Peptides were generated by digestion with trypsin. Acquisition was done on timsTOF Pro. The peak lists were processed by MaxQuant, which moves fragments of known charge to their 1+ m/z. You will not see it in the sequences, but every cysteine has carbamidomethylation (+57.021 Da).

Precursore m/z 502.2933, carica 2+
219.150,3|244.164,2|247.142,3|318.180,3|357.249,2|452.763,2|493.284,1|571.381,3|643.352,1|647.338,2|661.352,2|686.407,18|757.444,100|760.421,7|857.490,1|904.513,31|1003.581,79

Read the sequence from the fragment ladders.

The precursor has m/z 502.2933 and charge 2+, which gives a neutral mass of 1002.572 Da.

y series, C-terminal residue first, counted from water plus a proton (19.018):
y2 244.164: +225.146 = a gap consistent with K + P
y3 357.249: +113.085 = L/I
y? 571.381: +214.132 = a gap consistent with L/I + T
y? 686.407: +115.026 = D
y? 757.444: +71.037 = A
y? 904.513: +147.069 = F
Step from the last y ion to MH+: 99.07 = V

b series from the N-terminal end, starting value H+ (1.007):
b2 247.142: +246.135 = a gap consistent with F + V
b3 318.180: +71.038 = A
b? 647.338: +329.158 = a gap (residues unknown)
b? 760.421: +113.083 = L/I
(MH+ - H2O) less the final b ion: 225.15 = a gap consistent with K + P

The steps fix VFAD[gap 214.132]L[gap 225.146], where a mass stands for residues that they leave open. Each L may be isoleucine.

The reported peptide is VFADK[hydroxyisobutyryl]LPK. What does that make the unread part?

K[hydroxyisobutyryl] weighs 214.132, for the gap of 214.132.
PK weighs 225.148, for the gap of 225.146.
Calculated mass 1002.575 Da; observed 1002.572 Da.

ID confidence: 0.90
Ion assignments: 244.16 y2, 357.25 y3, 571.38 y4, 686.41 y5, 757.44 y6, 904.51 y7, 452.76 y7++, 247.14 b2, 318.18 b3, 647.34 b5, 760.42 b6, 219.15 a2, 493.28 precursor-H2O++, 1003.58 precursor